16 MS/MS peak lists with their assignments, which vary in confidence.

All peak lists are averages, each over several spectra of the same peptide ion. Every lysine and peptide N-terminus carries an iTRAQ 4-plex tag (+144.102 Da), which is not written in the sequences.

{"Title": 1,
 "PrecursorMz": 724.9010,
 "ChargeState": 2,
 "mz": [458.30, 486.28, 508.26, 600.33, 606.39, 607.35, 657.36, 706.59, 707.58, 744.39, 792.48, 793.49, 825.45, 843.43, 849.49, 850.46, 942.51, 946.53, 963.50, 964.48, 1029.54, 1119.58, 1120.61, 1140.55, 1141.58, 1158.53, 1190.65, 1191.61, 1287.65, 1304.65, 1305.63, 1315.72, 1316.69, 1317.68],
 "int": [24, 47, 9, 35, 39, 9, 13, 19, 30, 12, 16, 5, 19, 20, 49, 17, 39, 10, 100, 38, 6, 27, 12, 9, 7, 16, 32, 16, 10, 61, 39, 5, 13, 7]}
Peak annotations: 458.30 = a4 | 486.28 = b4 | 600.33 = b5 | 606.39 = y4 | 607.35 = y4 M+1 | 657.36 = b6 | 744.39 = b7 | 792.48 = y6 | 793.49 = y6 M+1 | 825.45 = b8-H2O | 843.43 = b8 | 849.49 = y7 | 850.46 = y7 M+1 | 942.51 = b9 | 946.53 = y8-NH3 | 963.50 = y8 | 964.48 = y8 M+1 | 1029.54 = b10 | 1119.58 = y10 | 1120.61 = y10 M+1 | 1140.55 = b11-H2O | 1158.53 = b11 | 1190.65 = y11 | 1191.61 = y11 M+1
Ranked matches:
#1 NAGVNGSVVSEK, probability 99%
Modifications: only the fixed ones | Bond coverage: 10 of 11

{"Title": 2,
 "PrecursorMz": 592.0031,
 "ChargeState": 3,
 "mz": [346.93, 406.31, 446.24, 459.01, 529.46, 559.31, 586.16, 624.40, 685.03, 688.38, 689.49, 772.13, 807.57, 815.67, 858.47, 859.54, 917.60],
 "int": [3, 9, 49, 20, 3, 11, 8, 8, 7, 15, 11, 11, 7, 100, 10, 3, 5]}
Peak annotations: 406.31 = y10^3 | 446.24 = b3 | 459.01 = y7^2 | 559.31 = b4 | 586.16 = precursor-H2O^3 | 688.38 = b5 | 772.13 = b12^2 | 858.47 = b7 | 859.54 = b7 M+1
Ranked matches:
#1 EGDIEAVLKDIAGR, probability 90%
Modifications: only the fixed ones | Bond coverage: 5 of 13

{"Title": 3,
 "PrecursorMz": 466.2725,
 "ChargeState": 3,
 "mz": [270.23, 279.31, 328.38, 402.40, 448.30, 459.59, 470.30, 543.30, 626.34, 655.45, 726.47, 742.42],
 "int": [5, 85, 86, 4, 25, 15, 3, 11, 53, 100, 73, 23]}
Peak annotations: 270.23 = y5-H2O^2 | 279.31 = y5^2 | 328.38 = b5^2 | 655.45 = b5 | 726.47 = b6 | 742.42 = y7
Ranked matches:
#1 VINALANPIDGR, probability 90%
Modifications: only the fixed ones | Bond coverage: 3 of 11

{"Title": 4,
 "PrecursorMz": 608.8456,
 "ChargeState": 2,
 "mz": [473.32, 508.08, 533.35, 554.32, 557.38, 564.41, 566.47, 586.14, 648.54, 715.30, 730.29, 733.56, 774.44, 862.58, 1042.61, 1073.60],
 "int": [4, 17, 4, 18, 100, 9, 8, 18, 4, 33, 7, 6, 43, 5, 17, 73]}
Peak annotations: 554.32 = y5-NH3 | 557.38 = b4-H2O | 1042.61 = b9
Ranked matches:
#1 VLSMAPGLER, probability 60%

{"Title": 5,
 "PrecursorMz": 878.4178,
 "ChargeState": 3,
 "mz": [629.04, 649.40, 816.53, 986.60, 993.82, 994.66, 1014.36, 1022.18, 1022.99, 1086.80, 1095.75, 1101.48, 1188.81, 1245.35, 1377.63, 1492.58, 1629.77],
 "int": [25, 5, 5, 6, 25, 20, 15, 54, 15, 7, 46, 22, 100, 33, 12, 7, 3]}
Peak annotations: 629.04 = b10^2 | 986.60 = b8-H2O | 993.82 = b16^2 or y17^2 | 1014.36 = y8 | 1022.18 = y18^2 | 1095.75 = y19^2 | 1101.48 = y9 | 1188.81 = y20^2 | 1377.63 = y11 | 1492.58 = y12 | 1629.77 = y13
Ranked matches:
#1 IWFGIATAHDFESHDDITEER, probability 90%
Modifications: only the fixed ones | Bond coverage: 8 of 20

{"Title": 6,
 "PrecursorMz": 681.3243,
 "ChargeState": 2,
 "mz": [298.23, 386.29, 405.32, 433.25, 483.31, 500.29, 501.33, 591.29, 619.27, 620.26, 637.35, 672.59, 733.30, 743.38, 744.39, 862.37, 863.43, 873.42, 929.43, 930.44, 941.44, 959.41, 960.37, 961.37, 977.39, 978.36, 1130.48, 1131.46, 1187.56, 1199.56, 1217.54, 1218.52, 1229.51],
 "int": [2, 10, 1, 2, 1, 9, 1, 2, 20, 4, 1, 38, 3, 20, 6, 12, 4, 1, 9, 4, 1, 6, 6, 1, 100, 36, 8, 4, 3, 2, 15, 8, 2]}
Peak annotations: 433.25 = b3 | 500.29 = y4 | 501.33 = y4 M+1 | 619.27 = b5 | 620.26 = b5 M+1 | 672.59 = precursor-H2O^2 | 733.30 = b7 | 743.38 = y7 | 744.39 = y7 M+1 | 862.37 = b8 | 863.43 = b8 M+1 | 929.43 = y9 | 930.44 = y9 M+1 | 959.41 = b9-H2O | 977.39 = b9 | 978.36 = b9 M+1 | 1130.48 = y11 | 1131.46 = y11 M+1 | 1187.56 = b11
Ranked matches:
#1 SNSGEGGEDPIR, probability 99%
Modifications: only the fixed ones | Bond coverage: 7 of 11

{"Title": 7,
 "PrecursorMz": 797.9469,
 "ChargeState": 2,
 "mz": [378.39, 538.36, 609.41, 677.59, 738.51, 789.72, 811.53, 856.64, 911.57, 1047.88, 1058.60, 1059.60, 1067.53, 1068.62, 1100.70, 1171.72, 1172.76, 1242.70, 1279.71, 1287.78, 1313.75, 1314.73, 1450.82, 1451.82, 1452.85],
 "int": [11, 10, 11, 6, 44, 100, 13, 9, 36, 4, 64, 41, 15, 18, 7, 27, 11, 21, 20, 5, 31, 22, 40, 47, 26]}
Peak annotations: 378.39 = y2 | 609.41 = b10^2 | 911.57 = y7 | 1058.60 = y8 | 1059.60 = y8 M+1 | 1068.62 = b9-H2O | 1171.72 = y9 | 1172.76 = y9 M+1 | 1242.70 = y10 | 1287.78 = b11-NH3 | 1313.75 = y11 | 1314.73 = y11 M+1
Ranked matches:
#1 HAALFTSTIMSK, probability 99%
Modifications: only the fixed ones | Bond coverage: 6 of 11

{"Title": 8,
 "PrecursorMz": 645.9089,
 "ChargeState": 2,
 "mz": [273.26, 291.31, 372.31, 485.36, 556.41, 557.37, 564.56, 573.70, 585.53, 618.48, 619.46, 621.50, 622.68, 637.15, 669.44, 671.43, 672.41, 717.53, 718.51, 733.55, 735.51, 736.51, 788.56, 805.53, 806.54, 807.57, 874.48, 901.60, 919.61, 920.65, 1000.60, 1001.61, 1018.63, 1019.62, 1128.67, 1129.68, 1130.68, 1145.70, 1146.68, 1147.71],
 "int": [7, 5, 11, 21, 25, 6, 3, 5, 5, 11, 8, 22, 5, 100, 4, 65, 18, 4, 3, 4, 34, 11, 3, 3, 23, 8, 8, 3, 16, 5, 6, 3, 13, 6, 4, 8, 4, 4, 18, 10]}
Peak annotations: 291.31 = y1 | 372.31 = b2 | 485.36 = b3 | 556.41 = b4 | 557.37 = b4 M+1 | 637.15 = precursor-H2O^2 | 671.43 = b5 | 672.41 = b5 M+1 | 717.53 = y4-H2O | 735.51 = y4 | 736.51 = y4 M+1 | 788.56 = y5-H2O | 806.54 = y5 | 807.57 = y5 M+1 | 901.60 = y6-H2O | 919.61 = y6 | 920.65 = y6 M+1 | 1000.60 = b7 | 1018.63 = y7 | 1019.62 = y7 M+1
Ranked matches:
#1 QVLAN[Deamidated]GKK, probability 99%
Modifications: deamidation on N5 | Bond coverage: 6 of 7

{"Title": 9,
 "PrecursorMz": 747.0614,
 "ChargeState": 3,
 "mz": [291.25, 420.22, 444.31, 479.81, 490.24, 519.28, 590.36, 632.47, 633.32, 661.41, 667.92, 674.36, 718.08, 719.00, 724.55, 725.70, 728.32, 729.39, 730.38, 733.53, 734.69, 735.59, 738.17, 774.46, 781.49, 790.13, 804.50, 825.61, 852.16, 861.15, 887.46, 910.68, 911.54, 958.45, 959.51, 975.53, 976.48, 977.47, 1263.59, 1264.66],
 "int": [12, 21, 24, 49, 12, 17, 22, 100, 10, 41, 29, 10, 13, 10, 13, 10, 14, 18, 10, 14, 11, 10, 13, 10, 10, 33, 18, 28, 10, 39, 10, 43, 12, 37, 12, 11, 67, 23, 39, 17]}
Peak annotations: 291.25 = y1 | 420.22 = y2 | 479.81 = b9-H2O^2 | 519.28 = y3 | 590.36 = y4 | 632.47 = y10^2 | 661.41 = y5 | 667.92 = y11^2 | 724.55 = b13-H2O^2 | 733.53 = b13^2 | 774.46 = y6 | 790.13 = b14^2 | 804.50 = b7 | 825.61 = y14^2 or b15^2 | 852.16 = b16-H2O^2 | 861.15 = b16^2 | 887.46 = b8-H2O | 910.68 = b17^2 | 958.45 = b9-H2O | 959.51 = b9-H2O M+1 | 976.48 = b9 | 977.47 = b9 M+1 | 1263.59 = y10 | 1264.66 = y10 M+1
Ranked matches:
#1 AATSDTLTAPYNDIAAVEK, probability 99%
Modifications: only the fixed ones | Bond coverage: 9 of 18

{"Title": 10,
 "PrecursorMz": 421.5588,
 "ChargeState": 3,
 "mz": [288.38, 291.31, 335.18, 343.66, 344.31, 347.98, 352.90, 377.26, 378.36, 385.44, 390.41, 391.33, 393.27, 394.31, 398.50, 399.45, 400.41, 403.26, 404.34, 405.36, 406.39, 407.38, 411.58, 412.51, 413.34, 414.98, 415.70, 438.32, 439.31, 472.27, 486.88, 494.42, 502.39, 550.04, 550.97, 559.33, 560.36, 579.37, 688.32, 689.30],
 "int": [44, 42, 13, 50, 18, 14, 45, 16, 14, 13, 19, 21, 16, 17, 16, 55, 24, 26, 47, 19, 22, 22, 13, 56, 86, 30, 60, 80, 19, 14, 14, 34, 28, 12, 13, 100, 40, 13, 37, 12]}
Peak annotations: 288.38 = y3^2 | 291.31 = y1 | 352.90 = y4^2 | 413.34 = b6^2 | 415.70 = precursor-H2O^3 | 438.32 = y2 | 439.31 = y2 M+1 | 486.88 = b7^2 | 502.39 = y7^2 | 559.33 = b4 | 560.36 = b4 M+1 | 688.32 = b5 | 689.30 = b5 M+1
Ranked matches:
#1 DLGEEHFK, probability 98%
Modifications: only the fixed ones | Bond coverage: 5 of 7

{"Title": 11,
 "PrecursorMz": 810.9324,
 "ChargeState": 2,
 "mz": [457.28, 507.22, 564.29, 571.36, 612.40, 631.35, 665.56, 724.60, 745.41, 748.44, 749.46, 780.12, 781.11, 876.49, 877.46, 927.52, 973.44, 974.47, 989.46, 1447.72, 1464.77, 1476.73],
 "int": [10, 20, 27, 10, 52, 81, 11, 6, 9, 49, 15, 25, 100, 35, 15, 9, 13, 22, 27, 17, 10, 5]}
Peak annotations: 507.22 = b3 | 564.29 = b4 | 612.40 = y5-H2O | 665.56 = y12^2 | 745.41 = y6 | 748.44 = b6 | 749.46 = b6 M+1 | 876.49 = b7 | 877.46 = b7 M+1 | 927.52 = y8-NH3 | 973.44 = b8-H2O | 974.47 = b8-NH3
Ranked matches:
#1 FSQGLAQDPTTRR, probability 90%
Modifications: only the fixed ones | Bond coverage: 5 of 12

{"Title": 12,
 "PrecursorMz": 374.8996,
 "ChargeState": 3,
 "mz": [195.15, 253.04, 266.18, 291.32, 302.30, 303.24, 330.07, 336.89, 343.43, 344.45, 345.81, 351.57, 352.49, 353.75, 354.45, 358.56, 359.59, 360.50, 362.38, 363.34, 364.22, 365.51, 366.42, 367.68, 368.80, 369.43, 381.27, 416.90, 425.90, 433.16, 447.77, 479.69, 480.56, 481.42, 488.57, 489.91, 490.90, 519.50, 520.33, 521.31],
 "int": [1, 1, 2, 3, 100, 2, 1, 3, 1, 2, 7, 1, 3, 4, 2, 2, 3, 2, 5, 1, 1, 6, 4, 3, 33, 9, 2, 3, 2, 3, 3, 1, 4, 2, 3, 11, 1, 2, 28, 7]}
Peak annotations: 291.32 = y1 | 302.30 = b3^2 | 353.75 = y6^2 | 362.38 = y2 | 363.34 = y2 M+1 | 368.80 = precursor-H2O^3 | 416.90 = b6^2 | 488.57 = b2 | 520.33 = y4 | 521.31 = y4 M+1
Ranked matches:
#1 KADSAAK, probability 99%
Modifications: only the fixed ones | Bond coverage: 5 of 6

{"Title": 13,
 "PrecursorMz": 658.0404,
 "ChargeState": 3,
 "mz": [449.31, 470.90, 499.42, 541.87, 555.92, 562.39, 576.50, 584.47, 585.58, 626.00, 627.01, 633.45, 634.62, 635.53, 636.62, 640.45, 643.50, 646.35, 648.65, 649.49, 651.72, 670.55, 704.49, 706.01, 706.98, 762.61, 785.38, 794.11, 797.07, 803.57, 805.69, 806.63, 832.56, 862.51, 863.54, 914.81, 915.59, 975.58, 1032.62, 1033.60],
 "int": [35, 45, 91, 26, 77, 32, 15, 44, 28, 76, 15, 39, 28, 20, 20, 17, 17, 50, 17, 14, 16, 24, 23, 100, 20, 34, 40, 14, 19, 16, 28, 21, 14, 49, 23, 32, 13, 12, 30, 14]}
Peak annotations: 449.31 = y3 | 470.90 = b9^2 | 499.42 = b10^2 | 555.92 = b11^2 | 562.39 = y4 | 576.50 = y11-H2O^2 | 584.47 = b12^2 | 626.00 = b13-H2O^2 | 633.45 = y5 | 670.55 = b14^2 | 704.49 = y6 | 706.01 = b15^2 | 762.61 = b16^2 | 794.11 = y16^2 | 797.07 = b17-H2O^2 | 803.57 = b8 | 832.56 = b18-H2O^2 | 862.51 = y8 | 863.54 = y8 M+1 | 975.58 = y9 | 1032.62 = y10 | 1033.60 = y10 M+1
Ranked matches:
#1 GIATASSAHGLGTAALSAK, probability 99%
Modifications: only the fixed ones | Bond coverage: 10 of 18

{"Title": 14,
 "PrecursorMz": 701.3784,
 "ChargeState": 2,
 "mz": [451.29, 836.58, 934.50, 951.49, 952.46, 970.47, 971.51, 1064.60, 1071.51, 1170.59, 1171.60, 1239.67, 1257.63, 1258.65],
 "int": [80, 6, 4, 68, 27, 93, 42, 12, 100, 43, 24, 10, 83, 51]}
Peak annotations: 451.29 = y3 | 836.58 = b7 | 934.50 = b8-NH3 | 951.49 = b8 | 970.47 = y8 | 971.51 = y8 M+1 | 1064.60 = b9 | 1071.51 = y9 | 1170.59 = y10 | 1171.60 = y10 M+1
Ranked matches:
#1 SVTGFLSDLYR, probability 99%
Modifications: only the fixed ones | Bond coverage: 6 of 10

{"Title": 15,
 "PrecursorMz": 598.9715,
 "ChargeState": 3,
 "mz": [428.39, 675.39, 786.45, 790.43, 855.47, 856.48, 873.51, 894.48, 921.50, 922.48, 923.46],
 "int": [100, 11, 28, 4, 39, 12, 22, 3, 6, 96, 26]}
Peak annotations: 428.39 = y9-H2O^2 | 675.39 = y7 | 873.51 = y9 | 894.48 = a6 | 922.48 = b6 | 923.46 = b6 M+1
Ranked matches:
#1 EQIFEMPTGGAAIMR, probability 60%

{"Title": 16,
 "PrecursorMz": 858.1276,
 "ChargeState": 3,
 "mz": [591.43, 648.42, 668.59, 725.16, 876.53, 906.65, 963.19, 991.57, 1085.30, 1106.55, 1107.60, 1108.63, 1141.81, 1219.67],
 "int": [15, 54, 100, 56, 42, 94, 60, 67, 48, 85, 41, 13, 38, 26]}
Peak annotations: 591.43 = b4-H2O | 648.42 = y4 | 668.59 = b11-H2O^2 | 876.53 = y6 | 906.65 = b15^2 | 963.19 = b16^2 | 991.57 = y7 | 1085.30 = b18^2 | 1106.55 = y8 | 1107.60 = y8 M+1 | 1141.81 = b19^2 | 1219.67 = y9
Ranked matches:
#1 IITHPNFNGNTLDN[Deamidated]DIMLIK, probability 90%
Modifications: deamidation on N14 | Bond coverage: 8 of 19

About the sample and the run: Species: Arabidopsis thaliana. The fragmentation method was CID. Fragment m/z values are accurate only to about 0.5.